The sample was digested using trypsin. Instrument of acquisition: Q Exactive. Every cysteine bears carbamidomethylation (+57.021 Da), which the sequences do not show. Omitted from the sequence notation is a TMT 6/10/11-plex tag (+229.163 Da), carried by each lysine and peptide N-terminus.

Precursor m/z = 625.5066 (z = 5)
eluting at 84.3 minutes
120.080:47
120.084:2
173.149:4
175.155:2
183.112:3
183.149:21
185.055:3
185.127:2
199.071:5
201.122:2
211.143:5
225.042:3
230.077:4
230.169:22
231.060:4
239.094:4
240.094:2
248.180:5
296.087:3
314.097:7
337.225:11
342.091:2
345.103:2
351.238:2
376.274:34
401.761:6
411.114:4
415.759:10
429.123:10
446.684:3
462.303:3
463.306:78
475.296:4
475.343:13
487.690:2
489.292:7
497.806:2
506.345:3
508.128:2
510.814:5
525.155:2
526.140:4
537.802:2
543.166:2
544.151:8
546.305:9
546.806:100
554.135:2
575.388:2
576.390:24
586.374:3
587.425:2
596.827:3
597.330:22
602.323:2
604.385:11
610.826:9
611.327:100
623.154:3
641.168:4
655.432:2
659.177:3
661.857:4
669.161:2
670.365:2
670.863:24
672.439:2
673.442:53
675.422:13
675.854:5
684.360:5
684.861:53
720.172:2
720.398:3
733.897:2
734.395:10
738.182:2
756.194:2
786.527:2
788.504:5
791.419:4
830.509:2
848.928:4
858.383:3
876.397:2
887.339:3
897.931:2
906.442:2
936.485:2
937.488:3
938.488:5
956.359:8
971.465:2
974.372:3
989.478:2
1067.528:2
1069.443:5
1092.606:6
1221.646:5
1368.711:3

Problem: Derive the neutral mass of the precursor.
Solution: With 1.00728 as the proton mass, (m/z − 1.00728) × 5 = 3122.497 Da.

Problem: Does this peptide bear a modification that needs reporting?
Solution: Yes, the peptide is modified: phosphorylation on T13.

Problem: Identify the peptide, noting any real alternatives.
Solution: {"KGGEFDEFVNDDT[Phospho]DDDLPISK": "99%"}

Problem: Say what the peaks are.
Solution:
m/z 376.274: y1
m/z 463.306: y2
m/z 576.390: y3
m/z 673.442: y4
m/z 337.225: y4++
m/z 786.527: y5
m/z 587.425: b1
m/z 351.238: b3++
m/z 830.509: b4
m/z 415.759: b4++
m/z 489.292: b5++
m/z 1092.606: b6
m/z 546.806: b6++
m/z 1221.646: b7
m/z 611.327: b7++
m/z 1368.711: b8
m/z 684.861: b8++
m/z 734.395: b9++
m/z 791.419: b10++
m/z 848.928: b11++
m/z 906.442: b12++
m/z 655.432: y4-H2O
m/z 537.802: b6-H2O++
m/z 602.323: b7-H2O++
m/z 675.854: b8-H2O++
m/z 897.931: b12-NH3++
m/z 183.112: int(IS-H2O)
m/z 183.149: int(LP-CO)
m/z 201.122: int(IS)
m/z 211.143: int(LP)
m/z 230.077: int(ND)
m/z 231.060: int(DD)
m/z 345.103: int(NDD)
m/z 120.080: Imm-F
m/z 230.169: whole tag

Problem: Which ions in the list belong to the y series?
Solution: y1, y2, y3, y4 and y5.

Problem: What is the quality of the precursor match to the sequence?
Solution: The calculated value is m/z 625.5061, and the resulting error is +0.8 ppm.

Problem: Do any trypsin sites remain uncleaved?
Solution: Cleavage was missed after K1, for a total of 1.